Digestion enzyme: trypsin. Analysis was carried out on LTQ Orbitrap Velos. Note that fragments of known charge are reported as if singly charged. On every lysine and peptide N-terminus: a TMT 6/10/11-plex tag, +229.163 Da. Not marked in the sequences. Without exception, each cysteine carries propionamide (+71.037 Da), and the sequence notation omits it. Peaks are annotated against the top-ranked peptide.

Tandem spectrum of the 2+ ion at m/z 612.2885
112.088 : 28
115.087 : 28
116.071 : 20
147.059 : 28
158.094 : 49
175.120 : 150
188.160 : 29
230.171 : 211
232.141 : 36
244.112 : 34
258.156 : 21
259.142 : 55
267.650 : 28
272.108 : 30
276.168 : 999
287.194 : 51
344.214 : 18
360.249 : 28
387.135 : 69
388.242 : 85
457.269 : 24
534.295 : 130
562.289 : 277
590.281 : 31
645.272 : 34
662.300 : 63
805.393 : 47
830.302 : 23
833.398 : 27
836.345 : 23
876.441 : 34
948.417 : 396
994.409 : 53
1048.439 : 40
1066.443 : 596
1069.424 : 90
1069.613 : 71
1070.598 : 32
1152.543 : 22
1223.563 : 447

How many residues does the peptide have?
8 residues.

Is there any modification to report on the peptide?
No.

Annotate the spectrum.
y1 175.12; y2 276.17; y5 662.30; y6 836.35; b1 287.19; b2 388.24; b3 562.29; b6 948.42; y1-17 158.09; y2-18 258.16; y2-17 259.14; y5-17 645.27; a2 360.25; a3 534.30; int(CP-28) 244.11; int(CP) 272.11; int(PCD) 387.14; Imm-R-17 112.09; cleaved tag 230.17

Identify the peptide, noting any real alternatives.
GTCPCDTR
Conf.: secure, 99%

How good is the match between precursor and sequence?
Computed m/z 612.2891, giving -1.0 ppm error.

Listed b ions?
b1, b2, b3 and b6.

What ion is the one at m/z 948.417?
m/z 948.417 is labelled b6, which refers to the first 6 residues (GTCPCD), charge 1+.